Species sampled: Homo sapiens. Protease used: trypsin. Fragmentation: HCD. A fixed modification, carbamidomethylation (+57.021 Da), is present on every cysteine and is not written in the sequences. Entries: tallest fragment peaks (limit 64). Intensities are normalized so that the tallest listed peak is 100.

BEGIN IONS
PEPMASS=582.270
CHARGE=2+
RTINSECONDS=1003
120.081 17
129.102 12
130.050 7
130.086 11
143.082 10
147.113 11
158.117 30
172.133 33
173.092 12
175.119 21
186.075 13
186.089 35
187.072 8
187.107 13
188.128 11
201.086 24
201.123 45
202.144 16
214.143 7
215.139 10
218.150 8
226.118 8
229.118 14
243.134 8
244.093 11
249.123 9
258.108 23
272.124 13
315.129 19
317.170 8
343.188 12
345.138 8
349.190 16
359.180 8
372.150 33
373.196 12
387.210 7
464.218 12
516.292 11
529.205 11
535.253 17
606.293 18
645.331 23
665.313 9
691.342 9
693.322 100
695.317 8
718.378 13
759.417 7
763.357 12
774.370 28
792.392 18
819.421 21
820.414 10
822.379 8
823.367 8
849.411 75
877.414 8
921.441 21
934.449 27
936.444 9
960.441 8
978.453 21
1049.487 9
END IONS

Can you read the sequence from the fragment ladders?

Neutral mass 1162.525 Da (precursor m/z 582.270, 2+).

y fragments, read from the C-terminus, starting with one water and one proton (19.018):
y1 147.113: +128.095 = K
y2 218.150: +71.037 = A
y3 349.190: +131.040 = M
y4 464.218: +115.028 = D
y5 535.253: +71.035 = A
y6 606.293: +71.040 = A
y7 693.322: +87.029 = S
y8 792.392: +99.070 = V
y9 849.411: +57.019 = G
y10 978.453: +129.042 = E
y11 1049.487: +71.034 = A
From the final y ion to the whole peptide (MH+): 114.05 = a mass that would fit N, or G + G

b ladder, read from the N-terminal end, beginning with a proton (1.007):
b2 186.089: +185.082 = a gap that may be A + N, or G + Q (this step gives no order)
b3 315.129: +129.040 = E
b4 372.150: +57.021 = G

Result: {114.05}AEGVSAADMAK, incomplete where a mass is shown.

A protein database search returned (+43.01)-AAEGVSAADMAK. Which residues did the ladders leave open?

114.05 = (+43.01)-A (calculated 114.043)
The peptide's calculated mass is 1162.529 Da.

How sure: very strong, 99%
Labelled peaks: 693.322 -> y_7; 849.411 -> y_9; 201.123 -> y_2-NH3; 186.089 -> b_2; 372.150 -> b_4; 201.086 -> internal-AE; 258.108 -> internal-AEG; 978.453 -> y_10; 315.129 -> b_3; 606.293 -> y_6; 792.392 -> y_8; 535.253 -> y_5; 349.190 -> y_3; 187.107 -> internal-VS; 129.102 -> y_1-H2O; 173.092 -> internal-AE-CO; 464.218 -> y_4; 147.113 -> y_1; 130.086 -> y_1-NH3; 143.082 -> internal-AA; 1049.487 -> y_11; 960.441 -> y_10-H2O; 218.150 -> y_2; 187.072 -> internal-EG; 345.138 -> internal-SAAD